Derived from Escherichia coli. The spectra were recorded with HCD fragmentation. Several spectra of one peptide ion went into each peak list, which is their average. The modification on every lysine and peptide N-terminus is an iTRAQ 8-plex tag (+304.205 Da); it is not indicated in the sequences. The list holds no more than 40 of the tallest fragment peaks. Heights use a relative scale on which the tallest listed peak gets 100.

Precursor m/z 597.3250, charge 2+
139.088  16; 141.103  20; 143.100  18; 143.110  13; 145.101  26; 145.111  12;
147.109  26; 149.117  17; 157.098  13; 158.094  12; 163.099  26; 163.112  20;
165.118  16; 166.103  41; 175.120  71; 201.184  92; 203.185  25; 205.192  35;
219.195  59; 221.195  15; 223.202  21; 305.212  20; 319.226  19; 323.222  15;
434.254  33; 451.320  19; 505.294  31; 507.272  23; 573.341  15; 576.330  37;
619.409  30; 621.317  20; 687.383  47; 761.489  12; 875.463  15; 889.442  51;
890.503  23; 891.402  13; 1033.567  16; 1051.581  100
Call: SDNPSITR [0.90]
Modified residues: only the fixed ones
Molecular formula: C42[13C]7H84N15[15N]O18
Theoretical neutral mass: 1192.6355 Da
Intensity explained: 18%
Protein: ATP-dependent Clp protease ATP-binding subunit ClpX (clpX, P0A6H1)
Organism: Escherichia coli
Fragment matches: y1 175.120 | y6 687.383 | b2 507.272 | b3 621.317 | tag ion 305.212 | y5 573.341 | y1-NH3 158.094